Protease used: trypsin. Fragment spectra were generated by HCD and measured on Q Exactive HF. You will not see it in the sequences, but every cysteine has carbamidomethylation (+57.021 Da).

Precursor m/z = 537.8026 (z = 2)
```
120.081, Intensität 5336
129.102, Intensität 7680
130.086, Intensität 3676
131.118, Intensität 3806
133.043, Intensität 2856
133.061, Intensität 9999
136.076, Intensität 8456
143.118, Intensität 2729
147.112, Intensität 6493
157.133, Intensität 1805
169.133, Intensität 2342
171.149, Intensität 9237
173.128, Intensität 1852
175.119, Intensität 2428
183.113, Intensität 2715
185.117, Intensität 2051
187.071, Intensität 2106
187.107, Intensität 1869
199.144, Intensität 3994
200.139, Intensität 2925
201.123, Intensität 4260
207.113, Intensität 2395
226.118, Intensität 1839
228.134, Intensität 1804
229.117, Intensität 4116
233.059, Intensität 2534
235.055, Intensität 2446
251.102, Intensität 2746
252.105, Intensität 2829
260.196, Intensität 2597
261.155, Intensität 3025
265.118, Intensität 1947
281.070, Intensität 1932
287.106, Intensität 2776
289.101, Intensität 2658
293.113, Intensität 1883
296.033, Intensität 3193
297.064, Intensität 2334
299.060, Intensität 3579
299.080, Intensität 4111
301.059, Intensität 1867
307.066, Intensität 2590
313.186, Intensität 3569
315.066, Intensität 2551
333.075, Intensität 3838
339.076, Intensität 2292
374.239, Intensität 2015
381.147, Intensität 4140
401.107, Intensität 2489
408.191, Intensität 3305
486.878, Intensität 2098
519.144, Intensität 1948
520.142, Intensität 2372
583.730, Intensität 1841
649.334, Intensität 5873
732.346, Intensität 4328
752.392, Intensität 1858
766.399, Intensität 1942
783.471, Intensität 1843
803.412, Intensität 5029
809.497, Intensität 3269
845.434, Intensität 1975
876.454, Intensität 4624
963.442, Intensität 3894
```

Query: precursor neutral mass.
The value is 1073.591 Da, the product of (m/z − 1.00728) and 2.

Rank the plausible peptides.
- VVNLLGACTK (confidence 0.98)

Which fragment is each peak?
171.149 (a2) | 129.102 (y1-H2O) | 147.112 (y1) | 649.334 (y6) | 876.454 (y8) | 199.144 (b2) | 130.086 (y1-NH3) | 313.186 (b3) | 408.191 (y3) | 133.043 (imm. C(cam))

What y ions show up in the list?
y1, y3, y6 and y8.

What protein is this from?
Vascular endothelial growth factor receptor 3 (FLT4, P35916), residues 909 to 918; the same sequence is also encoded elsewhere (other genes: 3).

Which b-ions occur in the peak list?
b2 and b3.

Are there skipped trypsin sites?
No.